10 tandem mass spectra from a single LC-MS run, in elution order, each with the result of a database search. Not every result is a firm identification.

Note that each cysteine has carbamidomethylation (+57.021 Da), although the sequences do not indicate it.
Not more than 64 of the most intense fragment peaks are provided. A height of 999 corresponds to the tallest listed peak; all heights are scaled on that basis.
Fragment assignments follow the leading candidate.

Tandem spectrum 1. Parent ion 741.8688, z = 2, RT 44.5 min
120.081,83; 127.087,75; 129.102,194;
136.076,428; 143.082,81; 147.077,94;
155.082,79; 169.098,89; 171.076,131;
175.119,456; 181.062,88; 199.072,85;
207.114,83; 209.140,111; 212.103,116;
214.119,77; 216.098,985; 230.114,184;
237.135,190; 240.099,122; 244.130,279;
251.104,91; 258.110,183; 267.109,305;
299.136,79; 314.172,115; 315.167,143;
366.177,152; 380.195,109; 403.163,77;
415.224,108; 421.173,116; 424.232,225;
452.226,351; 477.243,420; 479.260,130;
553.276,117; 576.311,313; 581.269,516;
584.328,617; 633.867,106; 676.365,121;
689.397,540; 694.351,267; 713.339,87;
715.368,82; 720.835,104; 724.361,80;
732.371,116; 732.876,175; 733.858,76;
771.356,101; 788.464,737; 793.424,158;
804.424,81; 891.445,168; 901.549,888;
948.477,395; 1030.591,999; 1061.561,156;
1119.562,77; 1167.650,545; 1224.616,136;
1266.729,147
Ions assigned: 175.119 y_1 | 136.076 immonium Y | 948.477 y_9 | 230.114 a_2 | 258.110 b_2 | 1061.561 y_10 | 1224.616 y_11 | 240.099 b_2-H2O | 676.365 y_6 | 421.173 b_3 | 804.424 y_7 | 403.163 b_3-H2O
Best candidate: QEYLGSQATITDR via the M+1 peak
Assignment confidence: 0.99
Modifications: none | Intensity explained: 17% | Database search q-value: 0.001

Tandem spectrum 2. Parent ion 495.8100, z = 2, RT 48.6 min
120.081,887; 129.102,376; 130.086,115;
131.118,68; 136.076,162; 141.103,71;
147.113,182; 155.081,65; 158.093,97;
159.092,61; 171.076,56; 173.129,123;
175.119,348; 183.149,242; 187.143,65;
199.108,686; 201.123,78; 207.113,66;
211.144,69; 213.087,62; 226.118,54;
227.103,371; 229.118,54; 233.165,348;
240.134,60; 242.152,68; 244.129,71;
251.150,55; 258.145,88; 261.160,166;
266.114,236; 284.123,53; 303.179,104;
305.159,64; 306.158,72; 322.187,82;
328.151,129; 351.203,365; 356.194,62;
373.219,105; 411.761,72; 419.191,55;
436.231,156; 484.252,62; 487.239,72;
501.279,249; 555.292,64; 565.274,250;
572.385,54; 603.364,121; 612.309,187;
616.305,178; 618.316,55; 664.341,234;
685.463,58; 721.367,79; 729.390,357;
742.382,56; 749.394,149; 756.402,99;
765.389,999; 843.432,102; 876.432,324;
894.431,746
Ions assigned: 129.102 y_1-H2O | 147.113 y_1 | 603.364 b_6 | 130.086 y_1-NH3 | 258.145 y_2-NH3 | 411.761 y_7 2+ | 306.158 b_3 | 141.103 a_2 | 685.463 y_6 | 572.385 y_5
Best candidate: PAHLLAIQK
Assignment confidence: 0.80

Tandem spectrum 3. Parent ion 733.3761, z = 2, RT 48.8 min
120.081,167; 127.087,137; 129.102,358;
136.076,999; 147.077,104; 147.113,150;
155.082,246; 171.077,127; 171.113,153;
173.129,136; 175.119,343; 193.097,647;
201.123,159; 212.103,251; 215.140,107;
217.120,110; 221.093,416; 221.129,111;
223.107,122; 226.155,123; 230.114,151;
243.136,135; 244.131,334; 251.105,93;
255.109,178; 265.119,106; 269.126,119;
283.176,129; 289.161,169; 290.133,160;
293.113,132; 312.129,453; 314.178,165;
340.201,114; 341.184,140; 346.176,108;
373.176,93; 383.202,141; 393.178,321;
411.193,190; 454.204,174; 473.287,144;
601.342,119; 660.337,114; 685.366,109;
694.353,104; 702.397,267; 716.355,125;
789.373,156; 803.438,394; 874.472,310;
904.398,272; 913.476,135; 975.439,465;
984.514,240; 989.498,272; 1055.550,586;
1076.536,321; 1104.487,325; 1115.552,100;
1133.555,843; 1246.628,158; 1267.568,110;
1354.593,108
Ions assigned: 1055.550 y_10 | 312.129 b_4 | 129.102 y_1-H2O | 984.514 y_9 | 255.109 b_3 | 147.113 y_1 | 913.476 y_8 | 685.366 y_6
Best candidate: (carb)-GGPGVAADISHVNTK
Assignment confidence: 0.35

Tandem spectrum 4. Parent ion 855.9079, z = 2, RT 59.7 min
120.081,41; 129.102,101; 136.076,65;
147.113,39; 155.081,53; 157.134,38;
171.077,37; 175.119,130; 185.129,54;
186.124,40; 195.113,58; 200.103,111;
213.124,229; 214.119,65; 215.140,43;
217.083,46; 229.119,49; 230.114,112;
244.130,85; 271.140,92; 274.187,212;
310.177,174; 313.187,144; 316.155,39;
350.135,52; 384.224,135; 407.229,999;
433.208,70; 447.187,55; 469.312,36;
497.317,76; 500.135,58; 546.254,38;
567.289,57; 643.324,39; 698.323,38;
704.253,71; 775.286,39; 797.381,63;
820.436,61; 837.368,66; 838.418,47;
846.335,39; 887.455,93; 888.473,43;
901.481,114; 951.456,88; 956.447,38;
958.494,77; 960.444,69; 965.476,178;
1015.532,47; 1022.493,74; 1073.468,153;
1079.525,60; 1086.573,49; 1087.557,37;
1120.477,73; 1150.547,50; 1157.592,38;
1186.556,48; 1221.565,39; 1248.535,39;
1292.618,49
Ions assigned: 965.476 y_8 | 901.481 y_8-CH4SO | 129.102 y_1-H2O | 1079.525 y_9 | 229.119 b_2 | 1015.532 y_9-CH4SO | 120.081 immonium F | 147.113 y_1 | 316.155 b_3 | 698.323 y_5
Best candidate: LDSESVNPGIQM(ox)FEK via the M+1 peak
Assignment confidence: 0.75

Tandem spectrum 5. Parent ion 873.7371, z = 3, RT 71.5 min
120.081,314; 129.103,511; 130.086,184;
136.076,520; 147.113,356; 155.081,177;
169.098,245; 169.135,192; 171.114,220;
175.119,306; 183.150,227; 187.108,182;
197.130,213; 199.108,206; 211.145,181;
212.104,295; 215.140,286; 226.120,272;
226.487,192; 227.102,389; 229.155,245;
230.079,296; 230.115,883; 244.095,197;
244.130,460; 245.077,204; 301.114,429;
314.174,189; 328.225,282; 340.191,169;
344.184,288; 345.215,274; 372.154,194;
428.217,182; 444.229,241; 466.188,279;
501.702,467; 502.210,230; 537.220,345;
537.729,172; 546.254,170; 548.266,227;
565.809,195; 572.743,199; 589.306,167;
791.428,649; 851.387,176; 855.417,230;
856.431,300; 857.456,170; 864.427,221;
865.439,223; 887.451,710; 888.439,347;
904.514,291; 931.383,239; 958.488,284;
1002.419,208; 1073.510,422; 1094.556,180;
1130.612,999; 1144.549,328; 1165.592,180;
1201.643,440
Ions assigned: 230.115 y_5-H2O 2+ | 887.451 y_9 | 129.103 y_1-H2O | 1073.510 y_11 | 147.113 y_1 | 1144.549 y_12 | 958.488 y_10 | 444.229 y_9 2+ | 548.266 y_6 | 245.077 b_2 | 244.095 internal-ADG | 372.154 internal-NAAD | 314.174 internal-LEA | 130.086 y_1-NH3
Best candidate: EN(deam)AALDMVTVNENAADAPLEAADGSK via the M+2 peak
Assignment confidence: 0.45
Other contenders: ENAALDMVTVN(deam)ENAADAPLEAADGSK via the M+2 peak 0.20; ENAALDMVTVNEN(deam)AADAPLEAADGSK via the M+2 peak 0.20

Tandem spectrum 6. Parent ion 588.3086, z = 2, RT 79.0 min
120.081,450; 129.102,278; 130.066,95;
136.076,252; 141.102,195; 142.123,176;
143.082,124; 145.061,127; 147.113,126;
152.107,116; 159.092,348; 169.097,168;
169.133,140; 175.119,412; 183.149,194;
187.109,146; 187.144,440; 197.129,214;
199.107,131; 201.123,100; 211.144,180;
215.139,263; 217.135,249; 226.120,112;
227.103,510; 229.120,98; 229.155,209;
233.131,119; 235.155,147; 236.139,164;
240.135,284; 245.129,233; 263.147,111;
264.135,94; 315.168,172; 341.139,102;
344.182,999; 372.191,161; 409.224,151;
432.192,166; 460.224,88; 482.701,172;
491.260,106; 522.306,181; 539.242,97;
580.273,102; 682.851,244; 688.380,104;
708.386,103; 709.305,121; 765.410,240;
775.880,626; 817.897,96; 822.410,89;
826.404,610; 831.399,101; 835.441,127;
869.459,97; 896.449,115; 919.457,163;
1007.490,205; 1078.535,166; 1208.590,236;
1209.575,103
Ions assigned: no ion series assigned
Best candidate: not identified

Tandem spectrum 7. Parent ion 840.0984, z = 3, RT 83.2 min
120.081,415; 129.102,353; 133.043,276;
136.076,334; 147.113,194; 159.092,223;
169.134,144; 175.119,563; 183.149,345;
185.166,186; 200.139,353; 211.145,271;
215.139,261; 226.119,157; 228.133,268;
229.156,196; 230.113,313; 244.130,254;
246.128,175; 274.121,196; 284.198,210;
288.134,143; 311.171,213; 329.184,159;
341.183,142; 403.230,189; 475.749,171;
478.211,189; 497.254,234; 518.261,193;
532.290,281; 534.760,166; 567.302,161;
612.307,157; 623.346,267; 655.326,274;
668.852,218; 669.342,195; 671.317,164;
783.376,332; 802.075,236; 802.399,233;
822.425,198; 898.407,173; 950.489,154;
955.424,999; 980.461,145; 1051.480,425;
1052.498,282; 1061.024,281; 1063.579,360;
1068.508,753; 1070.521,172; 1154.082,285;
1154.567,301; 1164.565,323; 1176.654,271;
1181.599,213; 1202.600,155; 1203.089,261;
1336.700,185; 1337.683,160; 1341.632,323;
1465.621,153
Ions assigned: 955.424 y_8 | 1068.508 y_9 | 175.119 y_1 | 1051.480 y_9-NH3 | 1063.579 b_10 | 183.149 a_2 | 783.376 y_6 | 1341.632 y_11 | 1164.565 y_10-NH3 | 1154.082 y_20 2+ | 1052.498 y_18-NH3 2+ | 1061.024 y_18 2+ | 532.290 b_10 2+ | 133.043 immonium C(cam) | 655.326 y_5 | 1176.654 b_11 | 211.145 b_2 | 802.075 y_21 3+ | 668.852 b_12 2+ | 1181.599 y_10 | 284.198 internal-ILG | 274.121 internal-IC | 518.261 y_4 | 478.211 y_8 2+ | 403.230 y_3 | 1336.700 b_12 | 246.128 internal-IC-CO | 898.407 y_7 | 534.760 y_9 2+ | 671.317 y_11 2+ | 1202.600 y_21 2+
Best candidate: LPSVPRPNMAICILGDQHDIDR via the M+1 peak
Assignment confidence: 0.99
Modifications: only the fixed ones | Intensity explained: 56% | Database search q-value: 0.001

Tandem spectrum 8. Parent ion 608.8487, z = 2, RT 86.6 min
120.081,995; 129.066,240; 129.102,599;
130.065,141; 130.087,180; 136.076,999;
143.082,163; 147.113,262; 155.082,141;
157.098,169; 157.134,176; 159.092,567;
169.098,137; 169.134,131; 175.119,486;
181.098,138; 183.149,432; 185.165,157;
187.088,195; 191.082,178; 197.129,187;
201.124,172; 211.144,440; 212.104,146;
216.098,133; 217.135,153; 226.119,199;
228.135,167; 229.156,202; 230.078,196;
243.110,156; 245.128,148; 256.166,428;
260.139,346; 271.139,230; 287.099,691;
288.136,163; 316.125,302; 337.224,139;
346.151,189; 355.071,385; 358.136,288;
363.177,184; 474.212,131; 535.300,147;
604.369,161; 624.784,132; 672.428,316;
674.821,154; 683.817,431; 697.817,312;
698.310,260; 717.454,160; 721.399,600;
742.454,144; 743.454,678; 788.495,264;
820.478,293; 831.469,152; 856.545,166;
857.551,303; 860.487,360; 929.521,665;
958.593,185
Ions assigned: 129.102 y_1-H2O | 316.125 b_3 | 788.495 y_8 | 147.113 y_1 | 958.593 y_10 | 130.087 y_1-NH3 | 604.369 y_6 | 717.454 y_7
Best candidate: (carb)-SQGLALSLGSLK
Assignment confidence: 0.35

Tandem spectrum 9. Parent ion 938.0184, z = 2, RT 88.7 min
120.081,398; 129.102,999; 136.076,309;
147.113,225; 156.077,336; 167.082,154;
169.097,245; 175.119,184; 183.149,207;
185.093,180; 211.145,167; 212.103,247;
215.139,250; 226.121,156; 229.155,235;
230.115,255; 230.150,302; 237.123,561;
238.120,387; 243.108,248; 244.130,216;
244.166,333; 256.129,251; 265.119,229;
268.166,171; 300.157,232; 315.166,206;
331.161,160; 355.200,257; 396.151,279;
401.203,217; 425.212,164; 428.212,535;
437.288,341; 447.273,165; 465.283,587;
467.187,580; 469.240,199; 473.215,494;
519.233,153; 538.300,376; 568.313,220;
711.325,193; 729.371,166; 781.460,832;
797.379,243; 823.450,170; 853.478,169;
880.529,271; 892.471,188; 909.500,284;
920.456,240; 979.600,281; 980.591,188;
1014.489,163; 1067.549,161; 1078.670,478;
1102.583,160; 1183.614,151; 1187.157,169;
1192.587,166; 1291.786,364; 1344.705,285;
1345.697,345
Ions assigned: 129.102 y_1-H2O | 781.460 y_7 | 467.187 b_5-H2O | 1078.670 y_10 | 238.120 internal-APS-H2O | 538.300 internal-PNVNL | 1291.786 y_12 | 244.166 y_2 | 979.600 y_9 | 396.151 b_4-H2O | 880.529 y_8 | 355.200 internal-PSAV | 256.129 internal-APS | 797.379 b_8 | 147.113 y_1 | 568.313 internal-PSAVNV | 469.240 internal-PSAVN
Best candidate: (carb)-DAPSAVNVVVVPNVNLPK
Assignment confidence: 0.35

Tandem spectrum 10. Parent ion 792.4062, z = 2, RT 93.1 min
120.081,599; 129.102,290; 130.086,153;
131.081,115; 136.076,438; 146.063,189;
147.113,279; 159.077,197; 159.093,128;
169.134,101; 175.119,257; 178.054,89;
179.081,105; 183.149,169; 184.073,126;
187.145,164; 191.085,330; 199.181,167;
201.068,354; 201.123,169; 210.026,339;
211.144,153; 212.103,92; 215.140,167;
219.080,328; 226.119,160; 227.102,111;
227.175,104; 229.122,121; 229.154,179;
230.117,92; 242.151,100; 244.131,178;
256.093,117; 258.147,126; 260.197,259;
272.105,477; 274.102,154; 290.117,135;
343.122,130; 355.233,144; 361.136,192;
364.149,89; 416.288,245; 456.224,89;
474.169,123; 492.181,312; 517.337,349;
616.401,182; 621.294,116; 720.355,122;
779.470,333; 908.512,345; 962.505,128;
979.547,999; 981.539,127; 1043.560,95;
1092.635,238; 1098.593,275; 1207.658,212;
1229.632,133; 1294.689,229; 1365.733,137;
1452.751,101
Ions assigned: no ion series assigned
Best candidate: no reliable match

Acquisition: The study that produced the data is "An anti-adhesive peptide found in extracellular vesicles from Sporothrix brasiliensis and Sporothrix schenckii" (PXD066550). The sample was prepared from Sporothrix sp. Proteins were subjected to digestion with trypsin. Acquired on Orbitrap Exploris 480 with HCD.